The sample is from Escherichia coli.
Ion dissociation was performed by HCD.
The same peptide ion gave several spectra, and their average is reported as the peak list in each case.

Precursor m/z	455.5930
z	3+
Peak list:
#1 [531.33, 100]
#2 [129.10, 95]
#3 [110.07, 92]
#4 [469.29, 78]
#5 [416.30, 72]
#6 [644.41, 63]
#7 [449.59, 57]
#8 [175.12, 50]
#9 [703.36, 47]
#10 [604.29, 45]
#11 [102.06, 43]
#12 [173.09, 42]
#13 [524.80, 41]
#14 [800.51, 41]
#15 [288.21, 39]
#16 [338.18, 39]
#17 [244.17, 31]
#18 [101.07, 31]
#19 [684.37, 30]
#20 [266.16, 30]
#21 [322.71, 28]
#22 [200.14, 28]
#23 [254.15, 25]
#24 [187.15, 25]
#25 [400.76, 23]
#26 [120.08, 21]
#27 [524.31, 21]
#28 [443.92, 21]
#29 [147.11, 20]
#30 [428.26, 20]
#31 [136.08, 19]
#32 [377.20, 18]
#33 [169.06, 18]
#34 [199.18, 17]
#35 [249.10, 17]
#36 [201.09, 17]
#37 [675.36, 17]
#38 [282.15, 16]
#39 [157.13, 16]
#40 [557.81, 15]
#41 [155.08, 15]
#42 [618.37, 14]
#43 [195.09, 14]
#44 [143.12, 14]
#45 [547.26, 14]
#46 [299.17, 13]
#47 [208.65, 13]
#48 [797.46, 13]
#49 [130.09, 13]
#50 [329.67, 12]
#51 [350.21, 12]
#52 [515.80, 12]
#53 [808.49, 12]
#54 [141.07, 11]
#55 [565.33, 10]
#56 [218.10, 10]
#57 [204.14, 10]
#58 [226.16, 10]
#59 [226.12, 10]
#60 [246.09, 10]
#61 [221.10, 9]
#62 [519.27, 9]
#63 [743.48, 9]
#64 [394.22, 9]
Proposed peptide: EGLQHGVLDKLR
Posterior probability: 0.99
PTMs: none
Elemental formula: C59H101N19O18
Theoretical neutral mass: 1363.7572 Da
Ion assignments:
Imm-Q 101.07
a1 102.06
Imm-H 110.07
b2-18 169.06
y1 175.12
HG internal 195.09
y3-17(2+) 200.14
y3(2+) 208.65
y4(2+) 266.16
b3-18 282.15
y2 288.21
GLQ internal 299.17
y5(2+) 322.71
y7(2+) 400.76
y3 416.30
p-18(3+) 449.59
y8(2+) 469.29
y9-18(2+) 524.31
y9-17(2+) 524.80
y4 531.33
b5-18 547.26
b6-18 604.29
y11(2+) 618.37
y5 644.41
b7-18 703.36
y6 743.48
y7 800.51